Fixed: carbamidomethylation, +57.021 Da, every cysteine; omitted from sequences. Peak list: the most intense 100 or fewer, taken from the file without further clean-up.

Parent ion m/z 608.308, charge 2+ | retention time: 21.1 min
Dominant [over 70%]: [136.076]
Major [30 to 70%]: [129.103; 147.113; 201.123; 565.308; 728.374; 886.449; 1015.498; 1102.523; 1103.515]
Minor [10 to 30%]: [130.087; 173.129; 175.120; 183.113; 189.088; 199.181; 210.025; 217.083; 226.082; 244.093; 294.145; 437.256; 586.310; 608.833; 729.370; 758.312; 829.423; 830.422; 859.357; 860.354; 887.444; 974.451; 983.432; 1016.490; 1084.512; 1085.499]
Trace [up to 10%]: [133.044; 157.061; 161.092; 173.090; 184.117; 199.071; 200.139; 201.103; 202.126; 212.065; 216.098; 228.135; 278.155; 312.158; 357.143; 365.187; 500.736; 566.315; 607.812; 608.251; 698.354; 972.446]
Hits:
#1 ISEGTYGAVYR (99%)
PTMs: none
Intensity explained: 52%
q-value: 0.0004
Neutral mass: 1214.601 Da
Order not shown by the fragments: G7-A8, V9-Y10
Fragment ions:
  136.076 imm. Y
  173.129 a2
  175.120 y1
  183.113 b2-H2O
  189.088 internal SE-CO
  199.071 internal SE-H2O
  201.123 b2
  202.126 b2 isotope
  217.083 internal SE
  228.135 internal GAV
  312.158 b3-H2O
  437.256 y3
  565.308 y5
  566.315 y5 isotope
  728.374 y6
  829.423 y7
  830.422 y7 isotope
  886.449 y8
  1015.498 y9
  1084.512 y10-H2O
  1085.499 y10-NH3
  1102.523 y10

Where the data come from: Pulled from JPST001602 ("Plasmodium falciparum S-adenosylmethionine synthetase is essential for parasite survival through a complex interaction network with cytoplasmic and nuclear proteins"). Recorded for this sample: organism: Plasmodium falciparum; strain: NF54; extract: streptavidin pull-down of biotinylated proteins; method: nanoLC-MS/MS Orbitrap Exploris 480 DDA positive mode. The peptides result from digestion with trypsin. Precursors were fragmented using HCD.